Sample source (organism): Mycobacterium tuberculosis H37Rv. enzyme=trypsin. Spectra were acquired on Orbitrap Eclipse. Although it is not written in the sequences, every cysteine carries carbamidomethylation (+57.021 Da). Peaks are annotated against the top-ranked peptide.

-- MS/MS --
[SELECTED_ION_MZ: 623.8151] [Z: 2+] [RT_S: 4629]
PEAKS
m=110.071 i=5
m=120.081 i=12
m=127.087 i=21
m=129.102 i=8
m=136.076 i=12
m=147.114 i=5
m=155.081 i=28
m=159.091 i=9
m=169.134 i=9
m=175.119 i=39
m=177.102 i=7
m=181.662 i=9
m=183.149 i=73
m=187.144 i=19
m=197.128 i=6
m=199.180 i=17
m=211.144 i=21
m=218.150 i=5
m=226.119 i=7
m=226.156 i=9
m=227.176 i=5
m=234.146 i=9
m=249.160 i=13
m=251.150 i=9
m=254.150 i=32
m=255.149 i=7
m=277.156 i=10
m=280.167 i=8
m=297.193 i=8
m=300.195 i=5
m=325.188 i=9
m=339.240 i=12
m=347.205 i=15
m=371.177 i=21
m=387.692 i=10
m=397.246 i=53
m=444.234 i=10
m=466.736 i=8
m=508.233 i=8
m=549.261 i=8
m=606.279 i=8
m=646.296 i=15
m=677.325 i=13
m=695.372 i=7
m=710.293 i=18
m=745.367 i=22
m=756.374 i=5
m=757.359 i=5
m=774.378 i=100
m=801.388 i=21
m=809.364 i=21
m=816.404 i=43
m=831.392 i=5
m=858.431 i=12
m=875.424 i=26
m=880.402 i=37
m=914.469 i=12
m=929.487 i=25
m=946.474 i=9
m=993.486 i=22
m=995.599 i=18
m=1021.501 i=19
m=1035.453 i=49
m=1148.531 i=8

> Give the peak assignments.
127.087 -> a2; 155.081 -> b2; 159.091 -> Imm-W; 175.119 -> y1; 226.156 -> a3; 254.150 -> b3; 444.234 -> y3-CH4SO; 508.233 -> y3; 646.296 -> y5-CH4SO; 710.293 -> y5; 745.367 -> y6-CH4SO; 809.364 -> y6; 816.404 -> y7-CH4SO; 880.402 -> y7; 929.487 -> y8-CH4SO; 993.486 -> y8

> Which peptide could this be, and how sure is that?
GPVIAVSDWM[Oxidation]R - 99%

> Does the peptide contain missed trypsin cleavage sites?
Missed sites: 0.

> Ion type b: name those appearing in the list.
b2 and b3.

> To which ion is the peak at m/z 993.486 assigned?
The peak at m/z 993.486 is y8: the last 8 residues (IAVSDWMR), charge 1+.

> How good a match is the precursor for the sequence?
The deviation from the calculated m/z of 623.8161 is -1.6 ppm.